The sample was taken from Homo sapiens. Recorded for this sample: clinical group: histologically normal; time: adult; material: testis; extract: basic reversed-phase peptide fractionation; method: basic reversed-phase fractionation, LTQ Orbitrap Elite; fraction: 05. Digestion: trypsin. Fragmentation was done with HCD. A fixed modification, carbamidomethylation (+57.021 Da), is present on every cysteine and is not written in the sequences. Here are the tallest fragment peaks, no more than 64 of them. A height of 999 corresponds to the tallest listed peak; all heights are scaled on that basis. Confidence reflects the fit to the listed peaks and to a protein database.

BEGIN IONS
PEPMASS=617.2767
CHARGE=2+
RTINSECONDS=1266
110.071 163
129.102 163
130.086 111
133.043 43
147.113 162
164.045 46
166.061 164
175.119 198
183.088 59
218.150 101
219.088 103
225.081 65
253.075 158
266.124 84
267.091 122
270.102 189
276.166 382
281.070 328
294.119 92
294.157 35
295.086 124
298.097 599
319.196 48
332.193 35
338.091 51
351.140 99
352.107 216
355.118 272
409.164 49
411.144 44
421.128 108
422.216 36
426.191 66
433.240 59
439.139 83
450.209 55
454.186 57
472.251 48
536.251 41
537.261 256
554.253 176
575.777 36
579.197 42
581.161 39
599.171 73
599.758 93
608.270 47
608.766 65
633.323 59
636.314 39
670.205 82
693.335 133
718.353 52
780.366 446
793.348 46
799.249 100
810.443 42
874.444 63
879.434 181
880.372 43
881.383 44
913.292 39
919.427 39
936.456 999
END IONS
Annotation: 175.119 y_1, 636.314 y_5, 693.335 y_6, 780.366 y_7, 879.434 y_8, 936.456 y_9, 537.261 y_10²⁺, 298.097 b_2, 355.118 b_3, 454.186 b_4, 919.427 y_9-NH3, 133.043 a_1, 270.102 a_2, 426.191 a_4, 608.270 parent-H2O²⁺, 608.766 parent-NH3²⁺, 294.157 int HGV, 110.071 H immonium
First choice: CHGVSGSCTLR
Match probability: 99%
Elemental formula: C47H80N18O17S2
Precursor mass error: -0.1 ppm
Measured neutral mass: 1232.539 Da
Order not shown by the fragments: S7-L10